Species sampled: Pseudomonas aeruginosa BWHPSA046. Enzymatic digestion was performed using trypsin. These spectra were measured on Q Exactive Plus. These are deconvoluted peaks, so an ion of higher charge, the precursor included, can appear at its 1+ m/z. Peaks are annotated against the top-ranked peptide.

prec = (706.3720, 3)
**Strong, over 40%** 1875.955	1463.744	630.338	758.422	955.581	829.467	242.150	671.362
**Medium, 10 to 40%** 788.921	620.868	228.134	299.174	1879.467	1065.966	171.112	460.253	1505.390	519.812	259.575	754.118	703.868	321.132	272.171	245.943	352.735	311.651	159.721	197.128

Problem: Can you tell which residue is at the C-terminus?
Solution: Arginine, written R.

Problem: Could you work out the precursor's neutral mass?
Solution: 2116.094 Da, found by subtracting 1.00728 from the m/z and multiplying the difference by 3.

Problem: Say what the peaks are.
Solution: 272.171: y2, 630.338: y5, 758.422: y6, 829.467: y7, 703.868: y12 2+, 1463.744: y13, 788.921: y14 2+, 1875.955: y17, 242.150: b2, 299.174: b3, 171.112: int. GL

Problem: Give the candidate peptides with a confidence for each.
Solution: IQGLELGADDYLAKPFNPR
Probability correct: 0.99

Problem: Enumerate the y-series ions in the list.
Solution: y2, y5, y6, y7, y12, y13, y14 and y17.

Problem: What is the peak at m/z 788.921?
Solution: The ion at m/z 788.921 is y14 2+, corresponding to the last 14 residues (LGADDYLAKPFNPR), charge 2+.